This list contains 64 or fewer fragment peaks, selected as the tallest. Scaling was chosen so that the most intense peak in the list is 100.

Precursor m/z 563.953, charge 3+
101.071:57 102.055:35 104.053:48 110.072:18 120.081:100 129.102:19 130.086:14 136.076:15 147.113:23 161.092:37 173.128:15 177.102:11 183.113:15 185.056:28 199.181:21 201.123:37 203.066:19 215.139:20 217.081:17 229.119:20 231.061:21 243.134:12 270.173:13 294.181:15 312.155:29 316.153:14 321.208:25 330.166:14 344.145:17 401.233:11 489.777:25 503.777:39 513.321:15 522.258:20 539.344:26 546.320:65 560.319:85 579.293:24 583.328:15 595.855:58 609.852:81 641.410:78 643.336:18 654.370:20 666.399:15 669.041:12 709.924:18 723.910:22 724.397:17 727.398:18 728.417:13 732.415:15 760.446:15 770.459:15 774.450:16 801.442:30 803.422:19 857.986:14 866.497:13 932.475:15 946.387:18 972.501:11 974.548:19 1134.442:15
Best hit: LSEVEESINRLMQAA
Confidence: highly likely, 90%
Elemental formula: C70H120N20O26S; Calculated mass: 1688.8403 Da; Backbone bonds with an ion: 5 of 14; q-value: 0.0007; Source protein: COMM domain-containing protein 1 (Commd1, Q8K4M5); Residues: 174-188; Order not shown by the fragments: L1-S2, V4-I8, N9-R10, L11-Q13
Peak identities: 101.071: Imm-Q, 102.055: Imm-E, 104.053: Imm-M, 161.092: y2, 173.128: a2, 183.113: b2-H2O, 201.123: b2, 312.155: b3-H2O, 330.166: b3, 579.293: b10²⁺, 803.422: y7

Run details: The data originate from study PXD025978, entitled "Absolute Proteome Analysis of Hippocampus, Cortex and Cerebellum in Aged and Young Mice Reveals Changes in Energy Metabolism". The sample was prepared from Mus musculus. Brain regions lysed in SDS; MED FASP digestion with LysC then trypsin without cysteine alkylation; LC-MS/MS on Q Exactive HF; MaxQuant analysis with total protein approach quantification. The sample: strain: C57BL/10J; extract: SDS lysate, MED FASP LysC and trypsin digest. The digestion used trypsin. Instrument used: Q Exactive HF. Fragmentation used: HCD.